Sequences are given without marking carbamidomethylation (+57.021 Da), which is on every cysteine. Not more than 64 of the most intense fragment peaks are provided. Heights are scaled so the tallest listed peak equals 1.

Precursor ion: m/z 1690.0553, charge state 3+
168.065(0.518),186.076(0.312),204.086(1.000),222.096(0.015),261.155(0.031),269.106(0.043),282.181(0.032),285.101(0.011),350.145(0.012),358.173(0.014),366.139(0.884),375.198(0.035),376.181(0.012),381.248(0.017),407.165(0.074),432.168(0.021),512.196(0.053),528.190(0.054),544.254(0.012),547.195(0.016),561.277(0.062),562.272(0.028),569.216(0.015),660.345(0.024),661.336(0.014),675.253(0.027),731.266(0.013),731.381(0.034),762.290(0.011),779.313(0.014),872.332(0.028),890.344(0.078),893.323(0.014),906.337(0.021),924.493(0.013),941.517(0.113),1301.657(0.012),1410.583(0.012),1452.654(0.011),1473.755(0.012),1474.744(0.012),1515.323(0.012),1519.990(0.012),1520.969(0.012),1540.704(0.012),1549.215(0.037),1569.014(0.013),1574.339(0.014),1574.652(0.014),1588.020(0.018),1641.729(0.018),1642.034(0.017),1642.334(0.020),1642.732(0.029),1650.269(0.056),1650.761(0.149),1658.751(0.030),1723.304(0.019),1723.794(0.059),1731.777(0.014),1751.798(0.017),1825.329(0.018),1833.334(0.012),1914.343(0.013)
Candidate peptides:
* MHYDQSQPPYYN[Glycan:HexNAc5Hex5Fuc1]VTAM[Oxidation]NVPIAVWNGGK (confidence 90%)
Chemical formula: C215H327N41O95S2
Monoisotopic mass: 5067.1459 Da
Mass error: -0.4 ppm
Bonds covered: 15 of 26
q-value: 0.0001
Marked peaks:
168.065(0.518) "HexNAc-2H2O oxonium",186.076(0.312) "HexNAc-H2O oxonium",204.086(1.000) "HexNAc oxonium",222.096(0.015) "?",261.155(0.031) "y3",269.106(0.043) "b2",282.181(0.032) "internal PIA",285.101(0.011) "?",350.145(0.012) "?",358.173(0.014) "y4-NH3",366.139(0.884) "HexHexNAc oxonium",375.198(0.035) "y4",376.181(0.012) "?",381.248(0.017) "internal VPIA",407.165(0.074) "?",432.168(0.021) "b3",512.196(0.053) "HexHexNAcFuc oxonium",528.190(0.054) "Hex2HexNAc oxonium",544.254(0.012) "y5-NH3",547.195(0.016) "b4",561.277(0.062) "y5",562.272(0.028) "?",569.216(0.015) "?",660.345(0.024) "y6",661.336(0.014) "?",675.253(0.027) "b5",731.266(0.013) "?",731.381(0.034) "y7",762.290(0.011) "b6",779.313(0.014) "?",872.332(0.028) "b7-H2O",890.344(0.078) "b7",893.323(0.014) "?",906.337(0.021) "?",924.493(0.013) "y9-NH3",941.517(0.113) "y9",1301.657(0.012) "y12",1410.583(0.012) "b11",1452.654(0.011) "?",1473.755(0.012) "y14",1474.744(0.012) "?",1515.323(0.012) "?",1519.990(0.012) "?",1520.969(0.012) "?",1540.704(0.012) "?",1549.215(0.037) "?",1569.014(0.013) "?",1574.339(0.014) "?",1574.652(0.014) "?",1588.020(0.018) "?",1641.729(0.018) "?",1642.034(0.017) "?",1642.334(0.020) "?",1642.732(0.029) "?",1650.269(0.056) "Y1++",1650.761(0.149) "Y1++ isotope",1658.751(0.030) "?",1723.304(0.019) "?",1723.794(0.059) "?",1731.777(0.014) "?",1751.798(0.017) "Y2++",1825.329(0.018) "?",1833.334(0.012) "?",1914.343(0.013) "?"

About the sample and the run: Proteins were cut into peptides with trypsin. Fragmentation technique: HCD.